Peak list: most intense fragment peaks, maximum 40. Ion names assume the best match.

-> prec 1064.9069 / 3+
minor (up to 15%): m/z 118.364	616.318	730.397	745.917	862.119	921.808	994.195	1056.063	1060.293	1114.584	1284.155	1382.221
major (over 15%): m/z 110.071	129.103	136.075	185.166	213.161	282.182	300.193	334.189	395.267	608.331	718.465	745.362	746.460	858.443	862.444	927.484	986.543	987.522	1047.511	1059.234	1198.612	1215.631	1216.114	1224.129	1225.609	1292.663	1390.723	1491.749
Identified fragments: 616.318 [y6]; 745.362 [y7]; 858.443 [y8]; 986.543 [y9]; 608.331 [y11 2+]; 1224.129 [y22 2+]; 1292.663 [y23 2+]; 1390.723 [y25 2+]; 994.195 [y27 3+]; 213.161 [b2]; 300.193 [b3]; 746.460 [b7]; 730.397 [b14 2+]; 1198.612 [y11-NH3]; 1284.155 [y23-NH3 2+]; 1382.221 [y25-NH3 2+]; 282.182 [b3-H2O]; 395.267 [b4-H2O]; 185.166 [a2]; 718.465 [a7]; 1059.234 [p-NH3 3+]; 334.189 [PVH internal]; 110.071 [immonium H]; 136.075 [immonium Y]
Potential peptides: {"VLSLPVHPSVSLDDIEYITQKIENRGGVN": "90%"}
Modifications: none
Theoretical neutral mass: 3191.6826 Da
Bonds covered: 11 of 28
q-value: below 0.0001
From protein: DegT/DnrJ/EryC1/StrS aminotransferase (aspB-like1, Q6M0C0)

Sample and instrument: The study covers Nitratidesulfovibrio vulgaris str. Hildenborough and Methanococcus maripaludis S2. Sample details: treatment: monoculture; material: whole cells; medium: CCMA medium, anaerobic, 37 °C; time: stationary phase. Digestion of the proteins employed trypsin. How were the spectra acquired? On Orbitrap Exploris 480, using HCD.